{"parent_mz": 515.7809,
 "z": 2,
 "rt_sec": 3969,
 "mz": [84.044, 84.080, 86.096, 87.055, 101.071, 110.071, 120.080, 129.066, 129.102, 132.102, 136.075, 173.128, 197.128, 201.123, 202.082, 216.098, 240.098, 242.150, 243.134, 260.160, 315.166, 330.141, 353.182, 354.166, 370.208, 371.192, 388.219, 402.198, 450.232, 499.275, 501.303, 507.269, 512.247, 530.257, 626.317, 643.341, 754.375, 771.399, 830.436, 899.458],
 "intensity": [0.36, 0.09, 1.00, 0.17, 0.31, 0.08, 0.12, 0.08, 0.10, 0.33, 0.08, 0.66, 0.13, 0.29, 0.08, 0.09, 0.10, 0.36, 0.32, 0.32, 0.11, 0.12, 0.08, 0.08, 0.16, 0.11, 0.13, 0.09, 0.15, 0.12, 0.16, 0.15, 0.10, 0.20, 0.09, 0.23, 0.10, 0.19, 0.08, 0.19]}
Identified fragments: 132.102 y1; 260.160 y2; 388.219 y3; 501.303 y4; 830.436 y7; 201.123 b2; 315.166 b3; 402.198 b4; 530.257 b5; 643.341 b6; 771.399 b7; 899.458 b8; 242.150 y2-H2O; 243.134 y2-NH3; 370.208 y3-H2O; 371.192 y3-NH3; 512.247 b5-H2O; 626.317 b6-NH3; 754.375 b7-NH3; 173.128 a2; 507.269 precursor-NH3++; 202.082 int NS; 216.098 int SQ; 330.141 int NSQ; 84.044 Q-NH3 immonium; 86.096 L/I immonium; 87.055 N immonium; 101.071 Q immonium
Peptide: SLNSQLQQL - very strong, 99%
Modifications: none
Molecular formula: C43H75N13O16
Mass error: +1.7 ppm
Share of listed intensity explained: 84%
Bond coverage: 7 of 8
From protein: POU domain, class 6, transcription factor 2 (POU6F2, P78424)
Stretches of unproven order: S1-L2

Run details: Sampled organism(s): Homo sapiens. Recorded for this sample: run type: fraction series; strain: SK-N-MC expressing HLA-A*02:01; material: cells; health: Ewing sarcoma; treatment: interferon gamma; dose: 100 IU/mL; time: 24 h; extract: HLA class I peptides (bb7.2 immunoprecipitation); fraction: 9. Which protease was used? None; the peptides were measured undigested. Instrument used: Orbitrap Fusion. Fragmentation used: HCD.